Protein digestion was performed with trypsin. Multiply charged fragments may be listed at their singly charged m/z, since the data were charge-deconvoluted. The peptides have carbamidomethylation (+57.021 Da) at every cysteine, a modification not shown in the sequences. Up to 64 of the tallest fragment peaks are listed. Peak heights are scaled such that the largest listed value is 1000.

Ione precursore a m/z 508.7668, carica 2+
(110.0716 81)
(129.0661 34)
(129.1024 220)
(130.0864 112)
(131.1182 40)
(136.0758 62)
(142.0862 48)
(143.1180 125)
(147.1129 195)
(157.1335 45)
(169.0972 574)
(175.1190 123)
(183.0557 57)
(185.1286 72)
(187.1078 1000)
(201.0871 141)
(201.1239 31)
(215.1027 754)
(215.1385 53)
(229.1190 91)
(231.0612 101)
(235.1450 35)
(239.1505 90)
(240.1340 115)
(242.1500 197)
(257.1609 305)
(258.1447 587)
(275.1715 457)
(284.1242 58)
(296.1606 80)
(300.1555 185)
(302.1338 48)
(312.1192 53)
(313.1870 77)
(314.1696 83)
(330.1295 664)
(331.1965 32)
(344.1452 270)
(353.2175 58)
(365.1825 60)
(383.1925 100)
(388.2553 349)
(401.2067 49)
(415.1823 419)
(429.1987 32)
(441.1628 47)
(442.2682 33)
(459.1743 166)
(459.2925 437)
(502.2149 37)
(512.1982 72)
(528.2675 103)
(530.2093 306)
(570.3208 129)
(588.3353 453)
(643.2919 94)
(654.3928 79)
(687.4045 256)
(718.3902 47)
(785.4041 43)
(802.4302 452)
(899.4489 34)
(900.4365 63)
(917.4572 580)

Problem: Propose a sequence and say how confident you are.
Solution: VDDVEALQK [high]

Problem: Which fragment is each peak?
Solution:
* 147.1129 = y1
* 275.1715 = y2
* 388.2553 = y3
* 459.2925 = y4
* 588.3353 = y5
* 687.4045 = y6
* 802.4302 = y7
* 917.4572 = y8
* 215.1027 = b2
* 330.1295 = b3
* 429.1987 = b4
* 129.1024 = y1-H2O
* 130.0864 = y1-NH3
* 257.1609 = y2-H2O
* 258.1447 = y2-NH3
* 442.2682 = y4-NH3
* 570.3208 = y5-H2O
* 785.4041 = y7-NH3
* 899.4489 = y8-H2O
* 900.4365 = y8-NH3
* 312.1192 = b3-H2O
* 187.1078 = a2
* 302.1338 = a3
* 157.1335 = int. AL-CO
* 185.1286 = int. AL
* 201.0871 = int. EA
* 201.1239 = int. VE-CO
* 229.1190 = int. VE
* 231.0612 = int. DD
* 242.1500 = int. LQ
* 296.1606 = int. EAL-H2O
* 300.1555 = int. VEA
* 313.1870 = int. ALQ
* 314.1696 = int. EAL
* 344.1452 = int. DVE
* 415.1823 = int. DVEA
* 459.1743 = int. DDVE

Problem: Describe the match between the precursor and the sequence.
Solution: That is an error of +0.4 ppm, since the calculated m/z is 508.7666.